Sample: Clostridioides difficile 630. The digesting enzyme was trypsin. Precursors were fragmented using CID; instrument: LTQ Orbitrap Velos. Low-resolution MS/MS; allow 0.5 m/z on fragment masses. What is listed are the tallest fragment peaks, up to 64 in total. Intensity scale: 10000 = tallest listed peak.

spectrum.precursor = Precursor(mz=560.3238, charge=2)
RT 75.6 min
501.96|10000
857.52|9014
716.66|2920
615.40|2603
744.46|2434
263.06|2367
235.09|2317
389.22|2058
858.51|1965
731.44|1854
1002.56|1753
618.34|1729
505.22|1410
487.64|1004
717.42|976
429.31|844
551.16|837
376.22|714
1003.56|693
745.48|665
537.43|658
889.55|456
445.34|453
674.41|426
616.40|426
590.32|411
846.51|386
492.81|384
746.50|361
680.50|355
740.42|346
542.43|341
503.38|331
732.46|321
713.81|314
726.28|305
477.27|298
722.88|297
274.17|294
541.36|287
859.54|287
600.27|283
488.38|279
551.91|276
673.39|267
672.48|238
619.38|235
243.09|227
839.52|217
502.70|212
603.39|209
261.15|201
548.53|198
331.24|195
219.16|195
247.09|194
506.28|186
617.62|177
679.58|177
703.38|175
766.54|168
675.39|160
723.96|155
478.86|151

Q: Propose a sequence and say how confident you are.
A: YVLELLDRV, 99%

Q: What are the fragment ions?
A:
ion	m/z
a2+	235.09
b2+	263.06
y2+	274.17
b3+	376.22
y3+	389.22
y7++	429.31
a4+	477.27
b8++	501.96
b4+	505.22
b4+ isotope	506.28
precursor-H2O++	551.16
a5+	590.32
b5-H2O+	600.27
y5+	615.40
y5+ isotope	616.40
b5+	618.34
b5+ isotope	619.38
b6+	731.44
b6+ isotope	732.46
y6+	744.46
y6+ isotope	745.48
y7-H2O+	839.52
b7+	846.51
y7+	857.52
y7+ isotope	858.51
b8+	1002.56
b8+ isotope	1003.56

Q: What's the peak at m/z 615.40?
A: m/z 615.40, ion y5+, the last 5 residues (LLDRV), charge 1+.

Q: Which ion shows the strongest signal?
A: Peak at m/z 501.96, assigned b8++: the first 8 residues (YVLELLDR), charge 2+.